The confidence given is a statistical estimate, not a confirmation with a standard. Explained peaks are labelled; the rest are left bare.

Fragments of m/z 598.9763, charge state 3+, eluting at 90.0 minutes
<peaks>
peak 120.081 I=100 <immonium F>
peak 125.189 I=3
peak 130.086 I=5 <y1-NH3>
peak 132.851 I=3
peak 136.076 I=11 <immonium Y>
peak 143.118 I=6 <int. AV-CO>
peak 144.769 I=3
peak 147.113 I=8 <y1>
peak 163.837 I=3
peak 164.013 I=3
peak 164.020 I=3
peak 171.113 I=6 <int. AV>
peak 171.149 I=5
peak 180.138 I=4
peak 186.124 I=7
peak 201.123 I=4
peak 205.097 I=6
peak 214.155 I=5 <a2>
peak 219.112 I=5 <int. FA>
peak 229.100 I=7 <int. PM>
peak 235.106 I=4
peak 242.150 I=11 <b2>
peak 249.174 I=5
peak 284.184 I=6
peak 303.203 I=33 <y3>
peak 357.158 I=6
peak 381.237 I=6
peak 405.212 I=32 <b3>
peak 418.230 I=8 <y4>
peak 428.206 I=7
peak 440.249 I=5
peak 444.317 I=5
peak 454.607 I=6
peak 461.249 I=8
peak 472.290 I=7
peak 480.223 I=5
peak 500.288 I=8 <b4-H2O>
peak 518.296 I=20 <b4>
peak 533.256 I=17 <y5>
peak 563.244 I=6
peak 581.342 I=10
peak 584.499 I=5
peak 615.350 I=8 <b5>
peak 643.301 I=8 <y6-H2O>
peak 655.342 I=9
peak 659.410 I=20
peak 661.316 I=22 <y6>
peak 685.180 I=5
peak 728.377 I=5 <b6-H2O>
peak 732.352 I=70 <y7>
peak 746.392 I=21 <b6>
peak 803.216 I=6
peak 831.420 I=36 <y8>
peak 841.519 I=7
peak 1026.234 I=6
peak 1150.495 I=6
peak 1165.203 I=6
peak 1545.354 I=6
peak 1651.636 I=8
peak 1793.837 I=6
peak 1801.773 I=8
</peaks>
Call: QIYIPMFAVAQDDGVK [secure]
PTMs: none | Formula: C82H127N19O24S | Precursor mass error: +2.7 ppm | Matched intensity: 67% | Bonds covered: 12 of 15 | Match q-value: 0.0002 | Protein match: aconitate hydratase (THSYN_26575, A0A2K8UGA2) | Precursor neutral mass: 1793.907 Da | Residues the ladder does not order: Q1-I2, F7-A8, G14-V15

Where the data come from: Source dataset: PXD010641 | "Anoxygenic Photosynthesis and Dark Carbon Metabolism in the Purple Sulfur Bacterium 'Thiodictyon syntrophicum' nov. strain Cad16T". The biological source of the sample is Candidatus Thiodictyon syntrophicum str. Cad16. Conditions of this sample: strain: Cad16T; genome: GCA_002813775.1; material: cells from in situ dialysis bag culture; medium: autotrophic Pfennig's medium II; setting: Lake Cadagno chemocline, in situ. Protein cleavage by trypsin. MS2 spectra: HCD, acquired on Q Exactive.